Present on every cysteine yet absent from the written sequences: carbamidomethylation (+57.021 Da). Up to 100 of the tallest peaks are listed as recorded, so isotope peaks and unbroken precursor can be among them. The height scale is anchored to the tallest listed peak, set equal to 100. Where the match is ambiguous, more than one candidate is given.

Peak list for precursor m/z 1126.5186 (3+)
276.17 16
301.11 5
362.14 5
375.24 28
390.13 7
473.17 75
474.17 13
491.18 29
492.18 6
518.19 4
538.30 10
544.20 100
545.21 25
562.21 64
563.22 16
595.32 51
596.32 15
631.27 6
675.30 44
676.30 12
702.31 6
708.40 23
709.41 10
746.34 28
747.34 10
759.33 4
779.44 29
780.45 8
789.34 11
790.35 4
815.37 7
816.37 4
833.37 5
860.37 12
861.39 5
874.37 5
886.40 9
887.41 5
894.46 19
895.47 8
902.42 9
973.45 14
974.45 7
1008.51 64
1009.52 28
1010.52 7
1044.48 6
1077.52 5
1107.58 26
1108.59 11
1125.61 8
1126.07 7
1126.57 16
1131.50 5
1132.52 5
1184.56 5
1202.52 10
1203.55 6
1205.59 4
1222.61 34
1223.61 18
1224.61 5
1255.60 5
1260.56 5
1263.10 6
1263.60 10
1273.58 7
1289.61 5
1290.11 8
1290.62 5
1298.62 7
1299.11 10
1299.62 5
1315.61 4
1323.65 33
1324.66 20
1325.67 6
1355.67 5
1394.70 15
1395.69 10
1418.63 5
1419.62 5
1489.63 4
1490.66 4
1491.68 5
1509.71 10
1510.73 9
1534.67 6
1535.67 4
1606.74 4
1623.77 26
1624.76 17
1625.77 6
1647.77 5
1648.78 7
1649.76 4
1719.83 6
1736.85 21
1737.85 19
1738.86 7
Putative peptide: (carb)-QNYTALASAVDAMDFINDATDVNDALGYVTR (high)
Modified residues: carbamylation on the N-terminus; Chemical formula: C144H221N39O53S; Precursor mass error: -5.3 ppm; Matched intensity: 45%; Bond coverage: 15 of 30; Neutral mass: 3376.534 Da; Order not shown by the fragments: Q1-F15, T30-R31
Ion assignments: 276.17: y2 +TR, 375.24: y3 +V, 538.30: y4 +Y, 595.32: y5 +G, 708.40: y6 +L, 779.44: y7 +A, 894.46: y8 +D, 1008.51: y9 +N, 1107.58: y10 +V, 1222.61: y11 +D, 1323.65: y12 +T, 1394.70: y13 +A, 1509.71: y14 +D, 1623.77: y15 +N, 1736.85: y16 +I, 1205.59: y11-NH3, 1606.74: y15-NH3, 1719.83: y16-NH3, 301.11: internal NDA, 596.32: y5 isotope, 709.41: y6 isotope, 780.45: y7 isotope, 895.47: y8 isotope, 1009.52: y9 isotope, 1010.52: y9 2nd isotope, 1108.59: y10 isotope, 1223.61: y11 isotope, 1224.61: y11 2nd isotope, 1324.66: y12 isotope, 1325.67: y12 2nd isotope, 1510.73: y14 isotope, 1624.76: y15 isotope, 1625.77: y15 2nd isotope, 1737.85: y16 isotope, 1738.86: y16 2nd isotope

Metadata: Sample species: Homo sapiens. Sample conditions: material: lung tissue; clinical group: adjacent non-malignant lung tissue; method: nanoLC-MS/MS, Q Exactive Plus, data-dependent, label-free. Acquired with HCD fragmentation.